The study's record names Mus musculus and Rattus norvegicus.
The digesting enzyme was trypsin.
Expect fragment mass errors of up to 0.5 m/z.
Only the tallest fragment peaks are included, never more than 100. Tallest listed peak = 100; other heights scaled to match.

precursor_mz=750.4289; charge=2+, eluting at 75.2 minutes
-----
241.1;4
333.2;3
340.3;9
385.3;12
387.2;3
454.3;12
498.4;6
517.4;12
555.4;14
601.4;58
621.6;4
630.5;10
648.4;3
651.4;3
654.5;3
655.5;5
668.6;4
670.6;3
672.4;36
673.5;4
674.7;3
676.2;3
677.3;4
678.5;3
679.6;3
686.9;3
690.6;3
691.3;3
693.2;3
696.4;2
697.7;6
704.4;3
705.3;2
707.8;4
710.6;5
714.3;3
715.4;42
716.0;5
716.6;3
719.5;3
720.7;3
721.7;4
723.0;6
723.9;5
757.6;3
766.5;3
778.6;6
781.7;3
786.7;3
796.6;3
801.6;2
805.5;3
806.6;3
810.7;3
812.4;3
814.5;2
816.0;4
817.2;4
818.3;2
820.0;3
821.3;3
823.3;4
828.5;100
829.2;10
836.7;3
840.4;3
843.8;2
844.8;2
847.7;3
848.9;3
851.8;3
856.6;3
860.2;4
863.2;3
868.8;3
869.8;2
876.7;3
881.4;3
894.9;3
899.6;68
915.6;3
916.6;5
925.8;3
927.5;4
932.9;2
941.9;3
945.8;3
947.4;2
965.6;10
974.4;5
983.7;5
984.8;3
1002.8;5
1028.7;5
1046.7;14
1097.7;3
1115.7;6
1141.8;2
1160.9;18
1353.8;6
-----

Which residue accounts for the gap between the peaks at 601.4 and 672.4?
Delta = 71.0; match: alanine (A) (residue mass 71.0).

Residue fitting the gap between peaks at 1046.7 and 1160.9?
Here the gap is 114.2, a match for asparagine (N) with its residue mass of 114.0.

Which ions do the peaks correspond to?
{"340.3": "b3", "454.3": "b4", "517.4": "y4", "601.4": "b5", "630.5": "y5 or y11 2+", "654.5": "b6-H2O", "672.4": "b6", "673.5": "b6 isotope", "828.5": "y7", "899.6": "y8", "965.6": "b9-H2O", "983.7": "b9", "984.8": "b9 isotope", "1028.7": "y9-H2O", "1046.7": "y9", "1160.9": "y10", "1353.8": "b12"}

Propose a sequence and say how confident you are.
1. [+27.9949]-VIVNFAPTIQEIK (0.90)

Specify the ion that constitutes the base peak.
That's y7 at m/z 828.5, in other words the last 7 residues (PTIQEIK), charge 1+.

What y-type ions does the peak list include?
y4, y7, y8, y9 and y10.